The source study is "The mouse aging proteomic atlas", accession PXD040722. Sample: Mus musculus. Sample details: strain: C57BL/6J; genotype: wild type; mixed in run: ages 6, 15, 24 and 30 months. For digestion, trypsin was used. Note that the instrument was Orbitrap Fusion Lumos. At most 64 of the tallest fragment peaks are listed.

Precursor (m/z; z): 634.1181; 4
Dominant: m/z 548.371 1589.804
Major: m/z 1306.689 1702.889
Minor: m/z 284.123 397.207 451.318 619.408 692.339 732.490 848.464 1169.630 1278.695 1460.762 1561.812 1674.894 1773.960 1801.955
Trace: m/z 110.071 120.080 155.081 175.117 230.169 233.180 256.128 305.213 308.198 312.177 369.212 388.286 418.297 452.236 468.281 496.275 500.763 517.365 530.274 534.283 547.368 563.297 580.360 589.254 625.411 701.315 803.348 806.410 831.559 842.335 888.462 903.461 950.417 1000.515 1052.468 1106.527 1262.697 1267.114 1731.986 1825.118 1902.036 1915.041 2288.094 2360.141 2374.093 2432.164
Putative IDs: {"[+304.2071]-GPRPNQGTGHPGELVLAPK[+304.2071]": "99%"}
PTMs: a TMTpro tag on the N-terminus and a TMTpro tag on K19
Precursor mass error: +0.4 ppm
Bonds covered: 10 of 18
Protein match: Filamin-A-interacting protein 1 (Filip1, Q9CS72)
Taxon: Mus musculus
Marked peaks: imm(H) 110.07 | PG internal 155.08 | PGE internal 284.12 | tag ion 305.21 | b3++ 308.20 | PGEL internal 397.21 | y1 451.32 | PGELV internal 496.28 | y2 548.37 | y3 619.41 | y4 732.49 | y5 831.56 | b9 1169.63 | a10 1278.70 | b10 1306.69 | b12 1460.76 | a13 1561.81 | b13 1589.80 | a14 1674.89 | b14 1702.89 | a15 1773.96 | b15 1801.96 | y16-NH3 1902.04 | b16 1915.04